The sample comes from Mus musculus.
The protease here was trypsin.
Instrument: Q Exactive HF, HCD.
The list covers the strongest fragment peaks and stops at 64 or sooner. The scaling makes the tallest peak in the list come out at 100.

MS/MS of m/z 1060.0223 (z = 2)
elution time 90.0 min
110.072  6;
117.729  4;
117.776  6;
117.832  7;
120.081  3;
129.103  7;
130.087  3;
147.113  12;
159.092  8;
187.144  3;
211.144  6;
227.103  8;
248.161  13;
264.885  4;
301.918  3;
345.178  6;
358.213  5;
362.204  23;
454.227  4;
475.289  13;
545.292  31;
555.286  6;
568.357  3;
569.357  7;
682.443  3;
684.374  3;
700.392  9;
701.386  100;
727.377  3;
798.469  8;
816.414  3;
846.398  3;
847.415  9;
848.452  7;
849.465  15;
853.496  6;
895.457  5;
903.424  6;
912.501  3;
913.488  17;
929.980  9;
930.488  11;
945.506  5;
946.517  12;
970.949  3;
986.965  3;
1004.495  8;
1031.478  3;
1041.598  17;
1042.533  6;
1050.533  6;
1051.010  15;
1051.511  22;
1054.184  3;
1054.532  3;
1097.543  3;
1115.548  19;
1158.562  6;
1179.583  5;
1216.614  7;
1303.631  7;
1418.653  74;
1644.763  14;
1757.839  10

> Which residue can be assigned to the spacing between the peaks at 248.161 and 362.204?
The spacing comes out at 114.043. That corresponds to asparagine (N), residue mass 114.043.

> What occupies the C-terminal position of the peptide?
It is lysine (K).

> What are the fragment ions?
y6 (701.39) | b11 (1418.65) | y3 (362.20) | parent-NH3^2 (1051.51) | b8 (1115.55) | parent-H2O^2 (1051.01) | b13 (1644.76) | y4 (475.29) | y2 (248.16) | y1 (147.11) | y15^2 iso1 (930.49) | b14 (1757.84) | y15^2 (929.98) | imm W (159.09) | y9 (1004.50) | int(PE) (227.10) | y1-H2O (129.10) | b9 (1216.61) | b10 (1303.63) | y3-NH3 (345.18) | y7 (816.41) | b16^2 (986.97) | y1-NH3 (130.09) | b8-H2O (1097.54)

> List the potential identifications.
MEWWNRLVTSDPEINTK (firm, 99%)